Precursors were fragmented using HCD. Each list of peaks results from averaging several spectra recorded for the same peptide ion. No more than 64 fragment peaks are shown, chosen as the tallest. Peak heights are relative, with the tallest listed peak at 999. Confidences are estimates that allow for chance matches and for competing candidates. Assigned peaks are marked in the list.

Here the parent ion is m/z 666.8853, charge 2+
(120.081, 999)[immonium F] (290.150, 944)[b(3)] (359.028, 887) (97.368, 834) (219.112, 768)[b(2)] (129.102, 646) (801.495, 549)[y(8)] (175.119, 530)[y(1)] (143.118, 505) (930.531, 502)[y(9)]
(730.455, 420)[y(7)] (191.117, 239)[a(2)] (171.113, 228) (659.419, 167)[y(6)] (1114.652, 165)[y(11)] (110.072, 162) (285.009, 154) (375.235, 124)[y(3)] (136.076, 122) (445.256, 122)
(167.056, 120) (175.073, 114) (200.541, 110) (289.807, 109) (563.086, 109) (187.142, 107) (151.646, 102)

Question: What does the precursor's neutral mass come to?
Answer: 1331.756 Da, calculated as (m/z − 1.00728) × 2.

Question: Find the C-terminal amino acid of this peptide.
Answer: Residue: arginine (R).

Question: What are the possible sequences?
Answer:
- FAALEAAGVKTVR, probability 99%

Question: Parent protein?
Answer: Succinate--CoA ligase [ADP-forming] subunit alpha (sucD, P0AGE9), residues 263 to 275.

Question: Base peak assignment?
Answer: Identity of m/z 120.081: immonium F - the immonium ion of phenylalanine.